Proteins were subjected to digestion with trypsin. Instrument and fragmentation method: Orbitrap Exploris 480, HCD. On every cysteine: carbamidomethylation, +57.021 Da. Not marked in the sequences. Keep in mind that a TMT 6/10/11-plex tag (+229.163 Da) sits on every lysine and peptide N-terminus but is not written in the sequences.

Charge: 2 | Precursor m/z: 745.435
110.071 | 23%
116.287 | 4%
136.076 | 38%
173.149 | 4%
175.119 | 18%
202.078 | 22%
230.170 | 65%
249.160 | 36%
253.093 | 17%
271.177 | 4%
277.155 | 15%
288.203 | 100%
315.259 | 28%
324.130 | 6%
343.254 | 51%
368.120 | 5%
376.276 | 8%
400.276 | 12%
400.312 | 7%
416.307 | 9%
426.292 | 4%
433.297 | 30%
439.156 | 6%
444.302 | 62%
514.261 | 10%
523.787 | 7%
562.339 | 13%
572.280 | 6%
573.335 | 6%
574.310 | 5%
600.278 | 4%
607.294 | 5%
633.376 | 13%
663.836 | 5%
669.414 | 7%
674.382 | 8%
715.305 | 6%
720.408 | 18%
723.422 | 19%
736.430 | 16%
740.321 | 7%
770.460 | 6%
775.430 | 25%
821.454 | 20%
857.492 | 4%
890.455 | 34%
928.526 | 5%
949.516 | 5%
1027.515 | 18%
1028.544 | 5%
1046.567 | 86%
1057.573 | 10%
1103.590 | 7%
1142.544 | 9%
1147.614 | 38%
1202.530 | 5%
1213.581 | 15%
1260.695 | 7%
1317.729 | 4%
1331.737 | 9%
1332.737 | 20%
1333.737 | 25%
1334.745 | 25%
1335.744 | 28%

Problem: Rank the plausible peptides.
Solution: ITPQTSAEGK
ID confidence: confident, 99%
Also possible: none close

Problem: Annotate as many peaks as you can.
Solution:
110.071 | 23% unknown
116.287 | 4% unknown
136.076 | 38% unknown
173.149 | 4% unknown
175.119 | 18% unknown
202.078 | 22% unknown
230.170 | 65% cleaved tag
249.160 | 36% unknown
253.093 | 17% unknown
271.177 | 4% unknown
277.155 | 15% unknown
288.203 | 100% unknown
315.259 | 28% a1
324.130 | 6% unknown
343.254 | 51% b1
368.120 | 5% unknown
376.276 | 8% y1
400.276 | 12% unknown
400.312 | 7% unknown
416.307 | 9% a2
426.292 | 4% b2-H2O
433.297 | 30% y2
439.156 | 6% unknown
444.302 | 62% b2
514.261 | 10% unknown
523.787 | 7% y8²⁺
562.339 | 13% y3
572.280 | 6% unknown
573.335 | 6% unknown
574.310 | 5% y9²⁺
600.278 | 4% unknown
607.294 | 5% unknown
633.376 | 13% y4
663.836 | 5% unknown
669.414 | 7% b4
674.382 | 8% unknown
715.305 | 6% unknown
720.408 | 18% y5
723.422 | 19% unknown
736.430 | 16% parent-H2O²⁺
740.321 | 7% unknown
770.460 | 6% b5
775.430 | 25% unknown
821.454 | 20% y6
857.492 | 4% b6
890.455 | 34% unknown
928.526 | 5% b7
949.516 | 5% y7
1027.515 | 18% unknown
1028.544 | 5% unknown
1046.567 | 86% y8
1057.573 | 10% b8
1103.590 | 7% unknown
1142.544 | 9% unknown
1147.614 | 38% y9
1202.530 | 5% unknown
1213.581 | 15% unknown
1260.695 | 7% unknown
1317.729 | 4% unknown
1331.737 | 9% unknown
1332.737 | 20% unknown
1333.737 | 25% unknown
1334.745 | 25% unknown
1335.744 | 28% unknown

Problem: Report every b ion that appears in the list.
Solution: b1, b2, b4, b5, b6, b7 and b8.

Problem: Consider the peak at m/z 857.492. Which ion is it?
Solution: The signal at m/z 857.492 is annotated b6: the first 6 residues (ITPQTS), charge 1+.

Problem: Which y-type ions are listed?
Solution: y1, y2, y3, y4, y5, y6, y7, y8 and y9.

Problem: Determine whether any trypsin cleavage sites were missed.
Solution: None.